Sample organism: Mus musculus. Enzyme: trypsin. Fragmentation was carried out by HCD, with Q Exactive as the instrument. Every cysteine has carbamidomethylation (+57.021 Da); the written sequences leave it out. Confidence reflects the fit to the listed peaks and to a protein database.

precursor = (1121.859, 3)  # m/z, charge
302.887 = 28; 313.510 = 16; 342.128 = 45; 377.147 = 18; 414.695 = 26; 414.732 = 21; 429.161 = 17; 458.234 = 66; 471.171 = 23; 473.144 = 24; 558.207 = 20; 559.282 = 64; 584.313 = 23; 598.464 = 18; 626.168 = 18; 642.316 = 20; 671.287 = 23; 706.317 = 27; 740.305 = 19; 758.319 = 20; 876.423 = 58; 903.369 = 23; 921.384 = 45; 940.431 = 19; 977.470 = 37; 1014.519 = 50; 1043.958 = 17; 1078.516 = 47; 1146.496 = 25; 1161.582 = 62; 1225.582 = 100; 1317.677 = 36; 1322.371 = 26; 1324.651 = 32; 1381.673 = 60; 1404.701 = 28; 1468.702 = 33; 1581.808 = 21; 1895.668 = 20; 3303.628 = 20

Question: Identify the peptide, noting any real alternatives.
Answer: SPEDELSYPQLFTAGM[+15.9949]LSGVFTTGIM[+15.9949]TPGER
Estimated confidence: firm

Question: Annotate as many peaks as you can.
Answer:
342.128: internal-PED
377.147: internal-TAGM[+15.9949]
429.161: b4
458.234: y4
471.171: internal-PEDE
558.207: b5
559.282: y5
642.316: y6-CH4SO
671.287: b6
706.317: y6
740.305: b7-H2O
758.319: b7
876.423: y8
903.369: b8-H2O
921.384: b8
977.470: y9
1014.519: y10-CH4SO
1078.516: y10
1146.496: b10
1161.582: y11-CH4SO
1225.582: y11
1317.677: y13-CH4SO
1324.651: y12
1381.673: y13
1404.701: y14-CH4SO
1468.702: y14

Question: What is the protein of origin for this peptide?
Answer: Mitochondrial carnitine/acylcarnitine carrier protein (Slc25a20, Q9Z2Z6), residues 103 to 133.

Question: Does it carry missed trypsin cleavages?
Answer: None were missed.

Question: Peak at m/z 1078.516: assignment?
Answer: At m/z 1078.516 the ion is y10, which denotes the last 10 residues (TTGIMTPGER), charge 1+.